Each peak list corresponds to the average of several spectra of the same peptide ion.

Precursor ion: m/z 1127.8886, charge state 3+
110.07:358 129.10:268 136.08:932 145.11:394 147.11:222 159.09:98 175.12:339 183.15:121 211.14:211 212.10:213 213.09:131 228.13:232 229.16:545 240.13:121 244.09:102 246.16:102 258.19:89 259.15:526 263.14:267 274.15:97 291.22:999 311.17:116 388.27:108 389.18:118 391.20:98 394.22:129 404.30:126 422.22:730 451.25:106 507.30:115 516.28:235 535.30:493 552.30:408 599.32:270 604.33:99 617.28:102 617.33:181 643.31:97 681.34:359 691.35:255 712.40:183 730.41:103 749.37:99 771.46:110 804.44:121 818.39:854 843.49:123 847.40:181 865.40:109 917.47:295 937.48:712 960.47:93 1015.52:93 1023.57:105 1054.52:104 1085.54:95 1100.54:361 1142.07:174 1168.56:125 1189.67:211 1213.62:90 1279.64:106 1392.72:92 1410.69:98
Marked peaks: 291.22 is y1 +K[iTRAQ4plex], 451.25 is y2 +C[Carbamidomethyl], 552.30 is y3 +T, 681.34 is y4 +E, 818.39 is y5 +H, 917.47 is y6 +V, 1054.52 is y7 +H, 1168.56 is y8 +N, 1410.69 is y10 +LE, 749.37 is y11 2+ +S, 259.15 is b1 +[iTRAQ4plex]-N, 422.22 is b2 +Y, 535.30 is b3 +I, 937.48 is b7, 1100.54 is b8 +Y, 1213.62 is b9 +L, 604.33 is b4-H2O, 691.35 is b5-H2O, 804.44 is b6-H2O, 394.22 is a2, 507.30 is a3, 228.13 is int LN, 244.09 is int EN, 391.20 is int YLN, 110.07 is immonium H, 136.08 is immonium Y, 145.11 is tag ion
Candidate peptides:
#1 [iTRAQ4plex]-NYISSLDYLNTLEVDSLENHVHETC[Carbamidomethyl]K[iTRAQ4plex] (prob. 99%)
Mods: an iTRAQ 4-plex tag on the N-terminus, carbamidomethylation on C25 and an iTRAQ 4-plex tag on K26
Formula: C141[13C]6H229N37[15N]2O50S
Stretches of unproven order: S4-D7, N10-D15, L17-E18

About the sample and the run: Taxonomy: Plasmodium falciparum. How were the ions fragmented? By HCD.